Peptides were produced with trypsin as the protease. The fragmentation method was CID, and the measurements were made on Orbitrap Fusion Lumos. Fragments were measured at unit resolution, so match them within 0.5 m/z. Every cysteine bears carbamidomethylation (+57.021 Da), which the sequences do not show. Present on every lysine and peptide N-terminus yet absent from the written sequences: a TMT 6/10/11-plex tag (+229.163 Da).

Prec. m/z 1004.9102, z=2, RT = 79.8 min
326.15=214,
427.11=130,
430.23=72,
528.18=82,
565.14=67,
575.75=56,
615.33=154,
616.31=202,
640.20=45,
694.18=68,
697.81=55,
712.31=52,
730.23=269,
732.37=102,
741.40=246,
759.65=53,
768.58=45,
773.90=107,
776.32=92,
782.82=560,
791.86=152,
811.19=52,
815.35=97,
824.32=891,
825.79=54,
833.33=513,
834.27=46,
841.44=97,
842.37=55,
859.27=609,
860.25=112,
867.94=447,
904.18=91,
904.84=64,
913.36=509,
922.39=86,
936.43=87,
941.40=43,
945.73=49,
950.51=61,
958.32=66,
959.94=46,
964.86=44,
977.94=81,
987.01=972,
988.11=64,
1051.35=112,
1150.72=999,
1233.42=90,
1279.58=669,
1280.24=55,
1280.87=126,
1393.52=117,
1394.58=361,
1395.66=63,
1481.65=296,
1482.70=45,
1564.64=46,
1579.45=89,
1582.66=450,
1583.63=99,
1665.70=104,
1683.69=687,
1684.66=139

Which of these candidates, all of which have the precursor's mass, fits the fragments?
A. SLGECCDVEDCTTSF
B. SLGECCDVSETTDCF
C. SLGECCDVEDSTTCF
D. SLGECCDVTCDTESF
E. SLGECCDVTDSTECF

C

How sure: 0.99
Fragment matches: {"y2": 326.15, "y3": 427.11, "b2": 430.23, "y4": 528.18, "y5": 615.33, "b4": 616.31, "y6-H2O": 712.31, "y6": 730.23, "b5": 776.32, "y7": 859.27, "y7 M+1": 860.25, "b6": 936.43, "y8-NH3": 941.40, "y8": 958.32, "b7": 1051.35, "y10": 1233.42, "b9": 1279.58, "y11": 1393.52, "b10": 1394.58, "b10 M+1": 1395.66, "b11": 1481.65, "b11 M+1": 1482.70, "b12-H2O": 1564.64, "y13": 1579.45, "b12": 1582.66, "b12 M+1": 1583.63, "b13-H2O": 1665.70, "b13": 1683.69, "b13 M+1": 1684.66}